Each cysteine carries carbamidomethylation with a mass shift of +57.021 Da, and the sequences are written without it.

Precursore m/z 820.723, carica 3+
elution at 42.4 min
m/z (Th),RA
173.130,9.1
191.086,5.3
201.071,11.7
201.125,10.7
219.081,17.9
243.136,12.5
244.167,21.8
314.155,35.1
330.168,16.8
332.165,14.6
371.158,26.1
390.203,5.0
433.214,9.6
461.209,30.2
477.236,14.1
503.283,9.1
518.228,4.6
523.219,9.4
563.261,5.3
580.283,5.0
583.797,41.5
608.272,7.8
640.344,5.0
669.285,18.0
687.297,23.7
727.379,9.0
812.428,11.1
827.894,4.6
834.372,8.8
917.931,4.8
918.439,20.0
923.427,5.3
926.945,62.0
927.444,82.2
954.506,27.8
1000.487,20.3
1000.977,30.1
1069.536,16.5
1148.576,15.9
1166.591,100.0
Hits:
  MSLEFPTGDSTQPN(deam)GGLSHTGTPK (0.99)
Modifications: deamidation on N14 | Elemental formula: C104H162N28O39S | Theoretical neutral mass: 2459.1275 Da | Explained intensity: 85% | Precursor neutral mass: 2459.147 Da | Residues whose order the peaks leave open: M1-S2, P6-T7, G8-Q12, G15-L17, T20-T22, P23-K24
Ion assignments: internal SL-CO (173.13), a2 (191.09), b2-H2O (201.07), internal SL (201.13), b2 (219.08), internal LE (243.14), y2 (244.17), b3-H2O (314.16), internal SLE (330.17), b3 (332.17), internal PTGD (371.16), internal LEF (390.20), a4 (433.21), b4 (461.21), internal SLEF (477.24), y5 (503.28), a5 (580.28), y12++ (583.80), b5 (608.27), y6 (640.34), y7 (727.38), y17++ (827.89), y19-H2O++ (917.93), y19-NH3++ (918.44), y19++ (926.95), y19++ isotope (927.44), y10 (954.51), y20++ (1000.49), y11 (1069.54), y12-H2O (1148.58), y12 (1166.59)

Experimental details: The sample was sourced from Homo sapiens. Enzyme used for proteolysis: trypsin. Fragmentation method: HCD.